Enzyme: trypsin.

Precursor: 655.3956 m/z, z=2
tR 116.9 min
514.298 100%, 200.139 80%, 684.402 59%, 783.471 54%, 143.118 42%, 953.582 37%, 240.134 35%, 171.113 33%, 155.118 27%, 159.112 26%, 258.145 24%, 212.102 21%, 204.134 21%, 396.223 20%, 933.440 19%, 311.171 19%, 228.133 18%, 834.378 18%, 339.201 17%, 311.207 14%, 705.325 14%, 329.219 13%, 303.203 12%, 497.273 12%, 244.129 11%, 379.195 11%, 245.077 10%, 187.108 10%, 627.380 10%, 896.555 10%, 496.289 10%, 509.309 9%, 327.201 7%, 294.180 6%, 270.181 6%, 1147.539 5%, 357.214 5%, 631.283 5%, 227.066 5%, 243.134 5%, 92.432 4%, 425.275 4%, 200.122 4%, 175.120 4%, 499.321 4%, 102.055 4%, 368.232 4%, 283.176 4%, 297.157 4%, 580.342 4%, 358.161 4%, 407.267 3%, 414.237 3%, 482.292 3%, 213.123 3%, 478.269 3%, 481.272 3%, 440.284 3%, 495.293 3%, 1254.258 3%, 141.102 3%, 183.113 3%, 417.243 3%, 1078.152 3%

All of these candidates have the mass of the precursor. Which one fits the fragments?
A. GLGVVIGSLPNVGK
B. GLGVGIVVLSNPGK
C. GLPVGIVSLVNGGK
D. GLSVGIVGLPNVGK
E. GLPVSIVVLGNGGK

D; GLSVGIVGLPNVGK. The b and y ions that match come to 8 for A, 4 for B, 2 for C, 13 for D and 2 for E.

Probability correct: 0.99
Peak identities: 143.118 a2, 171.113 b2, 187.108 y2-NH3, 204.134 y2, 212.102 PN internal, 240.134 b3-H2O, 244.129 SVG internal, 258.145 b3, 270.181 VGI internal, 303.203 y3, 311.171 PNV internal, 327.201 GIVG internal, 329.219 a4, 339.201 b4-H2O, 357.214 b4, 396.223 b5-H2O, 414.237 b5, 417.243 y4, 497.273 y5-NH3, 509.309 b6-H2O, 514.298 y5, 627.380 y6, 684.402 y7, 783.471 y8, 896.555 y9, 953.582 y10